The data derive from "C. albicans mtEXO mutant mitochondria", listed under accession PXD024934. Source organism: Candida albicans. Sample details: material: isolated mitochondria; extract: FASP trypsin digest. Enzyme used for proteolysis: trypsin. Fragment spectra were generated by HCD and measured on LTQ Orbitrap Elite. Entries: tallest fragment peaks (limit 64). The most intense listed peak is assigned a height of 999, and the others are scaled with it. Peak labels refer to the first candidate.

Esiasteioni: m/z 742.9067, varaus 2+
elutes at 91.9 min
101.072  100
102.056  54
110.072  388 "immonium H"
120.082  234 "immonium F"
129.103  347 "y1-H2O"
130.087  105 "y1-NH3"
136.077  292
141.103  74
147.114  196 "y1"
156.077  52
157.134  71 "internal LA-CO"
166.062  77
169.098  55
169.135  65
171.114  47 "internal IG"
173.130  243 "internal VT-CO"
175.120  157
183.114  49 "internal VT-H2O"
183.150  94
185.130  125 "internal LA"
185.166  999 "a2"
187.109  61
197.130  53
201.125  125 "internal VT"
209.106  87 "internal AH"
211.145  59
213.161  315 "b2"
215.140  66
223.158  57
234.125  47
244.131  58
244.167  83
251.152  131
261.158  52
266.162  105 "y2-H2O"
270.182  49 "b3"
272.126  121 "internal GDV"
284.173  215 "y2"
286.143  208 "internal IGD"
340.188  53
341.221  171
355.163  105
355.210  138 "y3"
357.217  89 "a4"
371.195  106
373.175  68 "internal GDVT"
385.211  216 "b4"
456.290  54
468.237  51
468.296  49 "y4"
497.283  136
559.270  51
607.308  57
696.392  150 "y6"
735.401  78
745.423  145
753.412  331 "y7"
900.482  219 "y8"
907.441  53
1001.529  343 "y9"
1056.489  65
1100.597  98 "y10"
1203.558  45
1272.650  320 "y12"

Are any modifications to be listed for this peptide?
No.

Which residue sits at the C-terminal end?
Lysine, written K.

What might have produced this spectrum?
VIGDVTFGPMLAHK 0.99

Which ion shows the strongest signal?
The annotation at m/z 185.166 is a2, which stands for the first 2 residues (VI), charge 1+, minus CO.